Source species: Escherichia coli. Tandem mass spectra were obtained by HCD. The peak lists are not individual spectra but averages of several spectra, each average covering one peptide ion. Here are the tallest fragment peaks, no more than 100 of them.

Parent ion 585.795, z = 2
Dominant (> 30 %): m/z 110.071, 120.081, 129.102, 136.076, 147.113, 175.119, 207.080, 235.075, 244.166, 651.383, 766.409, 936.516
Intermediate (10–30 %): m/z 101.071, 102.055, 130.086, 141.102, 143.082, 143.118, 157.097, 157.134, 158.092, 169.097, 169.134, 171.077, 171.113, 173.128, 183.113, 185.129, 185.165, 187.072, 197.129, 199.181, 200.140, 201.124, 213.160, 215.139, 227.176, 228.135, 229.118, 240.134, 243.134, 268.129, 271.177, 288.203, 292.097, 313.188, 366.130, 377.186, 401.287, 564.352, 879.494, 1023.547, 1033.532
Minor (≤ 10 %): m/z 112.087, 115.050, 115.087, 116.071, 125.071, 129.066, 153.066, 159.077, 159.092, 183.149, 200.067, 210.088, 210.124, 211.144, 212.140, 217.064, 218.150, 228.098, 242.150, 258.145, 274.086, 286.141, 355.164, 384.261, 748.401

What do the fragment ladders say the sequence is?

The precursor m/z of 585.795 at charge 2+ translates to a neutral mass of 1169.575 Da.

y series, C-terminal end first, starting from the mass of water plus a proton (19.018):
y1 175.119: +156.101 = R
y2 288.203: +113.084 = L/I
y3 401.287: +113.084 = L/I
y4 564.352: +163.065 = Y
y5 651.383: +87.031 = S
y6 766.409: +115.026 = D
y7 879.494: +113.085 = L/I
y8 936.516: +57.022 = G
y9 1023.547: +87.031 = S
From the last y ion to the intact peptide (MH+): 147.04 = M(+15.99)

From a start of one proton (1.007), the b ions read from the N-terminal end:
b2 235.075: +234.068 = a gap (could be C + M, or M(+15.99) + S, in either order)
b3 292.097: +57.022 = G

The sequence assigned to this spectrum is M[Oxidation]SGIDSYLLR, and its computed mass is 1169.575 Da. These steps cannot tell L from I.

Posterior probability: 0.99
Fragment ions: 112.087 imm R-NH3, 136.076 imm Y, 143.118 internal GI-CO, 158.092 y(1)-NH3, 171.077 b(2)-CH4SO, 171.113 internal GI, 175.119 y(1), 199.181 internal LL-CO, 201.124 internal ID-CO, 207.080 a(2), 217.064 b(2)-H2O, 227.176 internal LL, 228.098 b(3)-CH4SO, 229.118 internal ID, 235.075 b(2), 240.134 internal SGI-H2O, 258.145 internal SGI, 271.177 y(2)-NH3, 274.086 b(3)-H2O, 286.141 internal GID, 288.203 y(2), 292.097 b(3), 366.130 internal DSY, 384.261 y(3)-NH3, 401.287 y(3), 564.352 y(4), 651.383 y(5), 748.401 y(6)-H2O, 766.409 y(6), 879.494 y(7), 936.516 y(8), 1023.547 y(9)